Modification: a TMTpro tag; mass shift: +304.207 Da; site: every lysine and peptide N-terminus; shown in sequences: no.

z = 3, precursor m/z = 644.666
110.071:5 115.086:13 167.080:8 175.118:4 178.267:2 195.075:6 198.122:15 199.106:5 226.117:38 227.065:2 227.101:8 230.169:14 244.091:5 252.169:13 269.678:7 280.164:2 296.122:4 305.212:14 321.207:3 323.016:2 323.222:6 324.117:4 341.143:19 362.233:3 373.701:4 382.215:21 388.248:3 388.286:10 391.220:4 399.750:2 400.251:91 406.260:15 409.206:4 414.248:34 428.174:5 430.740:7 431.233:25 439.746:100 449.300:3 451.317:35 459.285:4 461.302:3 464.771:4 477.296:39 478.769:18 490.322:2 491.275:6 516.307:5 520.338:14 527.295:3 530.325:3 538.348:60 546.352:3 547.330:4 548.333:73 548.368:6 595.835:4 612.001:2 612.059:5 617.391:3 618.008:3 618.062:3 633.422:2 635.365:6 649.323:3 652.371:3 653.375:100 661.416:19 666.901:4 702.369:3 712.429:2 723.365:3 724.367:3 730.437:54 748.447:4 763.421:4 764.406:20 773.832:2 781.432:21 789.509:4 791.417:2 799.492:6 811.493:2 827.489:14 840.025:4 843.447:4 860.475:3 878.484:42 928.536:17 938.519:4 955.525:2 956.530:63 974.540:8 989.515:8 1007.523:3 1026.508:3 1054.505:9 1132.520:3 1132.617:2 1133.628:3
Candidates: {"TAALS[Phospho]PEPQDSK": "confident, 99%"}
Mods: phosphorylation on S5; Molecular formula: C68[13C]14H137N16[15N]4O30P; Share of listed intensity explained: 69%; Backbone bonds with an ion: 10 of 11; Precursor neutral mass: 1930.976 Da
Identified fragments:
  198.122 internal PQ-CO
  199.106 internal PE-CO
  226.117 internal PQ
  227.101 internal PE
  244.091 internal QD
  269.678 y2++
  305.212 whole tag
  341.143 internal PQD
  382.215 y4-H2O++
  391.220 y4++
  406.260 b1
  428.174 internal PQDS
  430.740 y5-H2O++
  431.233 y5-NH3++
  439.746 y5++
  449.300 a2
  451.317 y1
  459.285 b2-H2O
  477.296 b2
  520.338 a3
  530.325 b3-H2O
  538.348 y2
  548.333 b3
  633.422 a4
  635.365 y3-H2O
  653.375 y3
  661.416 b4
  730.437 b5-H3PO4
  763.421 y4-H2O
  764.406 y4-NH3
  781.432 y4
  827.489 b6-H3PO4
  860.475 y5-H2O
  878.484 y5
  956.530 b7-H3PO4
  989.515 y6-H2O
  1007.523 y6
  1026.508 a7
  1054.505 b7

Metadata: The digesting enzyme was trypsin. Fragmentation by HCD.